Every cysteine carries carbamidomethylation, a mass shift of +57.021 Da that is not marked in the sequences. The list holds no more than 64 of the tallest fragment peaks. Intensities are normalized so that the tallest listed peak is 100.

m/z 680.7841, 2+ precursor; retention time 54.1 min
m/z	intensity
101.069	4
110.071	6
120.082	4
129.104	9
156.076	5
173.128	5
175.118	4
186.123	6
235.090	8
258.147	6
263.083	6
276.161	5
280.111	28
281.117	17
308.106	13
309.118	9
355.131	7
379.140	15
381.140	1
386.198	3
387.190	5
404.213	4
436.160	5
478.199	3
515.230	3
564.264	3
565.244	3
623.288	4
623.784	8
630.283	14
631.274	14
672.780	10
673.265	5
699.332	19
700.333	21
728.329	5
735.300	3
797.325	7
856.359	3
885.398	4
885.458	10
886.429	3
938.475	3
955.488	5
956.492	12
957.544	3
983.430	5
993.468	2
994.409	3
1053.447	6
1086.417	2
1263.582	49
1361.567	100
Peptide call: CFAGKPS(ph)EQEK
Confidence: 0.99
PTMs: phosphorylation on S7
Chemical formula: C54H86N15O22PS
Mass error: +0.5 ppm
Matched intensity: 25%
Measured neutral mass: 1359.554 Da
Residues whose order the peaks leave open: C1-F2, P6-E8, E10-K11
Peak annotations: 276.161 y2, 404.213 y3, 1053.447 y9, 308.106 b2, 379.140 b3, 436.160 b4, 564.264 b5, 258.147 y2-H2O, 386.198 y3-H2O, 387.190 y3-NH3, 699.332 y6-H3PO4, 955.488 y9-H3PO4, 280.111 a2, 101.069 immonium Q, 120.082 immonium F

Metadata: The study asks how abscisic acid signalling through protein phosphorylation changes during after-ripening, when barley seed dormancy is lost. Phosphoproteomes of embryos from barley grains were compared. Recorded for this sample: organism: Hordeum vulgare; material: seed embryo; extract: phosphopeptide enrichment (HAMMOC). Proteolytic enzyme: trypsin. Run on TripleTOF 5600.